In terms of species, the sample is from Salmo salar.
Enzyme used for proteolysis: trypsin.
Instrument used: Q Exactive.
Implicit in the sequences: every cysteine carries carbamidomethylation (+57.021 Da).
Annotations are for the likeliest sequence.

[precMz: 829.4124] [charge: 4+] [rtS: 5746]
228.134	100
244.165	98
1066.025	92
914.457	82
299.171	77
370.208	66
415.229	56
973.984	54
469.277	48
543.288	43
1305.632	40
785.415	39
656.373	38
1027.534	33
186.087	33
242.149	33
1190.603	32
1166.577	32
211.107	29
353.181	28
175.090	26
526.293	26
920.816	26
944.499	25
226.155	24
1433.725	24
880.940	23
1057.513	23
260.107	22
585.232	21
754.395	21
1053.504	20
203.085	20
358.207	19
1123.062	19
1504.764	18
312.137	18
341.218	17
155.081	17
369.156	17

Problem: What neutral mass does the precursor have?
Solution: Result 3313.620 Da; calc: (m/z − 1.00728) × 4.

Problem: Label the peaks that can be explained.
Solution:
244.165: y2
358.207: y3
415.229: y4
543.288: y5
656.373: y6
785.415: y7
914.457: y8
1027.534: y9
1190.603: y10
1305.632: y11
1433.725: y12
1504.764: y13
880.940: y16^2+
1066.025: y20^2+
228.134: b2
299.171: b3
370.208: b4
469.277: b5
526.293: b6
754.395: b8
226.155: y2-H2O
1057.513: y20-NH3^2+
211.107: b2-NH3
353.181: b4-NH3
1053.504: b11-H2O
1166.577: b12-H2O
155.081: GP internal
186.087: GQ internal
242.149: LQ internal

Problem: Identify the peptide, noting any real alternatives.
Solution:
  VQAAVGPMTESLGQGQGQAAKDYIEELQGNPK, probability 0.99

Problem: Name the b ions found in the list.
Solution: b2, b3, b4, b5, b6 and b8.